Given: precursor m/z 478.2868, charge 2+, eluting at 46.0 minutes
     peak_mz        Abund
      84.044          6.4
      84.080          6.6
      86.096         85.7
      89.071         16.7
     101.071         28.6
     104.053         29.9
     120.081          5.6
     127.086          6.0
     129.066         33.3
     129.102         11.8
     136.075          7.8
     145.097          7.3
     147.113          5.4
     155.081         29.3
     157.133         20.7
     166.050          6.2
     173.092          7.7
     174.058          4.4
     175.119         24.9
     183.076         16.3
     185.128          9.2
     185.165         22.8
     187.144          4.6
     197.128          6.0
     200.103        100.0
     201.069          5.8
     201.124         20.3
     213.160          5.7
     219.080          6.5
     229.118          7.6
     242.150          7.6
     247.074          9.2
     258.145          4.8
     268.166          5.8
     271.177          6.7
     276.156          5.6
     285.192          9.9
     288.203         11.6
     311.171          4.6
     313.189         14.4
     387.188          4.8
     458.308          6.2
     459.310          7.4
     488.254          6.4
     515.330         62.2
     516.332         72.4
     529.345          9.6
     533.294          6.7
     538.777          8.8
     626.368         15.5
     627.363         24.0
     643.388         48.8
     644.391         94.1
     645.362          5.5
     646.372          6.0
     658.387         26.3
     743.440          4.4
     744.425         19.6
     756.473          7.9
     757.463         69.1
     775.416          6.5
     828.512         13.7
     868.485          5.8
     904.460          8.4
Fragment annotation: 175.119 = y1 +R, 288.203 = y2 +L, 458.308 = y4 +GI, 515.330 = y5 +G, 643.388 = y6 +Q, 756.473 = y7 +I, 129.066 = b2 +GA, 200.103 = b3 +A, 313.189 = b4 +I, 271.177 = y2-17, 101.071 = a2, 285.192 = a4, 84.044 = Q-17 immonium, 86.096 = L/I immonium
Best candidate: GAAIQGGILR
Assignment confidence: 50%
Lower-ranked matches: GAALQGGILR - 50%

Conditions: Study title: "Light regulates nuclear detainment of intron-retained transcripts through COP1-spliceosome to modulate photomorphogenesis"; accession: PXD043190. Sample: Arabidopsis thaliana. The sample: genotype: DCS2 overexpression (YFP tag); treatment: immunoprecipitation bait DCS2 (YFP tag). The peptides result from digestion with trypsin. The instrument was Orbitrap Fusion, and the fragmentation method was HCD.